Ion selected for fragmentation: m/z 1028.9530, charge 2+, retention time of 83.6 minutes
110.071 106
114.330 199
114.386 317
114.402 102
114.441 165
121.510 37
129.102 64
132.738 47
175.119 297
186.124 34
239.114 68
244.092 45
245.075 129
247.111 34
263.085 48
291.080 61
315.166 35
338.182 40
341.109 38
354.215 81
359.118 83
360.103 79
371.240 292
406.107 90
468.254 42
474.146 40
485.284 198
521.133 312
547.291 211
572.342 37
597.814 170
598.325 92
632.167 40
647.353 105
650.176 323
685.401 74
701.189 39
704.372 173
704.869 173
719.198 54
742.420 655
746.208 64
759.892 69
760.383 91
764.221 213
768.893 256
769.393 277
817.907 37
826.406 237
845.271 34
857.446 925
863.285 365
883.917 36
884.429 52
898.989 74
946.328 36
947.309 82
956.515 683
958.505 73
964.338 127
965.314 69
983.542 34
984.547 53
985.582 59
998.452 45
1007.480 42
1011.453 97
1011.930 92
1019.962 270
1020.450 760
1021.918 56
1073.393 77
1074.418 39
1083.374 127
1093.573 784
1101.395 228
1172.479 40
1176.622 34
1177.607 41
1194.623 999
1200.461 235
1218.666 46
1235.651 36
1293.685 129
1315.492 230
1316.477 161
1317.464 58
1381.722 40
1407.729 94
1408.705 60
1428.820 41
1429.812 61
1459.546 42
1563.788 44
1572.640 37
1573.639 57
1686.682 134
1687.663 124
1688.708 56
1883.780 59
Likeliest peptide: C[Pyro-carbamidomethyl]FDDENVTHVDGSINPVR, 0.75; or another sequence or form, 0.25
Precursor neutral mass: 2055.891 Da
Explained peaks: imm(H) at 110.071 | y1 at 175.119 | TH internal at 239.114 | EN internal at 244.092 | DE internal at 245.075 | a2 at 263.085 | b2 at 291.080 | NVT internal at 315.166 | VTH internal at 338.182 | DEN-H2O internal at 341.109 | y3-NH3 at 354.215 | DEN internal at 359.118 | DDE internal at 360.103 | y3 at 371.240 | b3 at 406.107 | y4-NH3 at 468.254 | DDEN internal at 474.146 | y4 at 485.284 | b4 at 521.133 | y10 2+ at 547.291 | y11 2+ at 597.814 | b5-H2O at 632.167 | y12 2+ at 647.353 | b5 at 650.176 | y6 at 685.401 | y13 2+ at 704.372 | y13 2+ M+1 at 704.869 | y7 at 742.420 | b6-H2O at 746.208 | y14-H2O 2+ at 759.892 | y14-NH3 2+ at 760.383 | b6 at 764.221 | y14 2+ at 768.893 | y14 2+ M+1 at 769.393 | y15 2+ at 826.406 | b7-H2O at 845.271 | y8 at 857.446 | b7 at 863.285 | y16 2+ at 883.917 | b8-H2O at 946.328 | b8-NH3 at 947.309 | y9 at 956.515 | b8 at 964.338 | precursor-NH3 2+ at 1020.450 | a9 at 1073.393 | b9-H2O at 1083.374 | y10 at 1093.573 | b9 at 1101.395 | y11-H2O at 1176.622 | y11-NH3 at 1177.607 | y11 at 1194.623 | b10 at 1200.461 | y12 at 1293.685 | b11 at 1315.492 | y13 at 1407.729 | b13 at 1459.546 | b14 at 1572.640 | b14 M+1 at 1573.639 | b15 at 1686.682

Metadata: Protease used: trypsin. Run on Orbitrap Exploris 480, fragmented with HCD.